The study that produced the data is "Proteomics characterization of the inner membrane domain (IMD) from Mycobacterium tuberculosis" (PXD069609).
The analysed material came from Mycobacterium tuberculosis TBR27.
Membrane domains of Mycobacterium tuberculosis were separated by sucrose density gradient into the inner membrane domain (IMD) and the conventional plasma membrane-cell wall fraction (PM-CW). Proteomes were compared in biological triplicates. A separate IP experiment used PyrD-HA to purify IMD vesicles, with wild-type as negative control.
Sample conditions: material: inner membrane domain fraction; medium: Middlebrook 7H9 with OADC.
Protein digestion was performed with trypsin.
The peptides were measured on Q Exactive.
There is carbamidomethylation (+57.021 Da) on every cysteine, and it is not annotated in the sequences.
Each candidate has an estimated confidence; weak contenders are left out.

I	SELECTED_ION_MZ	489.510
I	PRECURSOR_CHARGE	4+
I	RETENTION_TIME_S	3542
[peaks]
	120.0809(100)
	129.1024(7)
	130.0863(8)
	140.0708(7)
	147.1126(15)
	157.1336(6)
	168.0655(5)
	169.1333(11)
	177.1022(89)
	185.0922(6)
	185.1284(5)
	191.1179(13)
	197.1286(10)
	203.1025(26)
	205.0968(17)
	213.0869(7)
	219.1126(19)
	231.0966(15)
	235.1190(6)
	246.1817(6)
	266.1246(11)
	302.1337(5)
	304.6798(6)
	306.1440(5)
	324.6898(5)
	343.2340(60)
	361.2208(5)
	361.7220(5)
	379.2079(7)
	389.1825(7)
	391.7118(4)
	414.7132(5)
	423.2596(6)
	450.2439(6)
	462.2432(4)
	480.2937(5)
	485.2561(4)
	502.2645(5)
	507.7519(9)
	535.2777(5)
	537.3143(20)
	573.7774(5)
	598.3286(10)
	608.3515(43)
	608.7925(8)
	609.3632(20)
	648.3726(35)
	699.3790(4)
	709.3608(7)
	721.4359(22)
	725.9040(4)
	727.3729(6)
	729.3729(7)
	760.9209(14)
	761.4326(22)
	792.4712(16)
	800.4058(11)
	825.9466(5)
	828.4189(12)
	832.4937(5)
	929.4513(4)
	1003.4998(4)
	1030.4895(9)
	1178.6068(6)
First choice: GFTEALRQEMALAGHPVK - 99%
Explained intensity: 72%
Cleavages seen: 11 of 17
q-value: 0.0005
Fragment annotation: Imm-F (120.0809), y_1-H2O+ (129.1024), y_1-NH3+ (130.0863), y_1+ (147.1126), int(AL-CO) (157.1336), int(PV-CO) (169.1333), a_2+ (177.1022), int(AL) (185.1284), int(PV) (197.1286), int(TE-CO) (203.1025), b_2+ (205.0968), int(TE-H2O) (213.0869), int(TE) (231.0966), int(HP) (235.1190), y_2+ (246.1817), int(AGH) (266.1246), int(TEA) (302.1337), y_6++ (304.6798), b_3+ (306.1440), y_3+ (343.2340), y_7++ (361.2208), int(LAGH) (379.2079), y_4+ (480.2937), precursor-NH3++++ (485.2561), b_9-H2O++ (507.7519), y_5+ (537.3143), y_6+ (608.3515), b_11-H2O++ (608.7925), y_6+ M+1 (609.3632), y_7+ (721.4359), y_14++ (760.9209), y_14++ M+1 (761.4326), y_8+ (792.4712)